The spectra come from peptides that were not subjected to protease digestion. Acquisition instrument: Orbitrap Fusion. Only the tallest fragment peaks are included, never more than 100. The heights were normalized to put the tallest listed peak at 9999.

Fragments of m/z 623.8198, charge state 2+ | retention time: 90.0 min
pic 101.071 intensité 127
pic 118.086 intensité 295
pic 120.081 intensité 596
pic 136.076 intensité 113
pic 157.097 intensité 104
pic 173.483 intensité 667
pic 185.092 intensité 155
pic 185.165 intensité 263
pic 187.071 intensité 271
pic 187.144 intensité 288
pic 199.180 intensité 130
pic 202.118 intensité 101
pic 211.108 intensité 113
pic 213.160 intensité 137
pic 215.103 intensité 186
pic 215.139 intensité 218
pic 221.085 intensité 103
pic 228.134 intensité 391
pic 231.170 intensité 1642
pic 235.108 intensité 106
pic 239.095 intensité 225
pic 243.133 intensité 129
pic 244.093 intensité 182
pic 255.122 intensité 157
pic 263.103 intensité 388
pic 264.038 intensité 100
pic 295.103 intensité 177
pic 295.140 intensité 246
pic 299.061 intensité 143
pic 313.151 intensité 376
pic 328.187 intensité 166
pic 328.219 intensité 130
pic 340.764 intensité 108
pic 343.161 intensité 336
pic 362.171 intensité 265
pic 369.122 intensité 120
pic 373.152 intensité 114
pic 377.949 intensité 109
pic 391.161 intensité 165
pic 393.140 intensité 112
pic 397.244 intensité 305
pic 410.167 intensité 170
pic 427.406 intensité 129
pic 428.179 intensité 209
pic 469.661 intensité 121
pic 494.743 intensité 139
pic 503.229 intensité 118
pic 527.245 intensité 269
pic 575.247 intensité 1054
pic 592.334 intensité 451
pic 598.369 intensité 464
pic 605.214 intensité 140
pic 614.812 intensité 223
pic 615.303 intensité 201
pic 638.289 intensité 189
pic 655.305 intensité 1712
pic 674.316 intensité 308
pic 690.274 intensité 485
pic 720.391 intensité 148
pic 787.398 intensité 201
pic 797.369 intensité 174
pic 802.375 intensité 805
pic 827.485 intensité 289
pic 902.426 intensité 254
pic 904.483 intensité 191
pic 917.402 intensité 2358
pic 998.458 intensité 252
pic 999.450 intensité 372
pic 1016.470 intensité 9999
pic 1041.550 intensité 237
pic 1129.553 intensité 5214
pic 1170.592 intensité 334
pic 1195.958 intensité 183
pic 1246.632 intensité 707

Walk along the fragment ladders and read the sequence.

Precursor m/z 623.8198 at 2+ works out to 1245.625 Da neutral mass.

The y-ion series, read from the C-terminus, with a start of 19.018 (water plus a proton):
y1 118.086: +99.068 = V
y2 231.170: +113.084 = L/I
y ion 592.334: +361.164 = residues left unassigned
y ion 720.391: +128.057 = Q
y ion 904.483: +184.092 = a gap that fits P + S (order open)
From the last y ion to the whole peptide (MH+): 342.15 = residues left unassigned

Starting from a proton (1.007), the b series reads from the N-terminus:
b2 228.134: +227.127 = a gap that fits A + R, or L/I + N, or Q + V (order open)
b3 343.161: +115.027 = D
b5 527.245: +184.084 = a gap that fits P + S (order open)
b6 655.305: +128.060 = Q
b7 802.375: +147.070 = F
b8 917.402: +115.027 = D
b9 1016.470: +99.068 = V
b10 1129.553: +113.083 = L/I
The gap from the last b ion to the whole peptide (MH+, less water) is 99.07, which corresponds to V

The steps fix (227.127 Da)D(184.084 Da)QFDVLV, where a mass stands for residues that they leave open. Leu and Ile weigh the same, so both are written L.

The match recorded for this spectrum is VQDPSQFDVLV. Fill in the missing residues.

- VQ: calculated 227.127, observed 227.127
- PS: calculated 184.085, observed 184.084
Whole peptide: calculated 1245.624 Da, measured 1245.625.

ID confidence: 99%
Explained peaks:
101.071,imm. Q
118.086,y1
120.081,imm. F
157.097,int PS-CO
185.092,int PS
211.108,b2-NH3
213.160,y2-H2O
215.103,int DV
228.134,b2
231.170,y2
235.108,int FD-CO
244.093,int QD
263.103,int FD
295.140,int PSQ-H2O
313.151,int PSQ
328.187,int DVL
343.161,b3
362.171,int FDV
391.161,int QFD
428.179,int QDPS
527.245,b5
575.247,int PSQFD
592.334,y5
614.812,precursor-H2O++
615.303,precursor-NH3++
655.305,b6
674.316,int PSQFDV
720.391,y6
802.375,b7
904.483,y8
917.402,b8
998.458,b9-H2O
999.450,b9-NH3
1016.470,b9
1129.553,b10
1246.632,precursor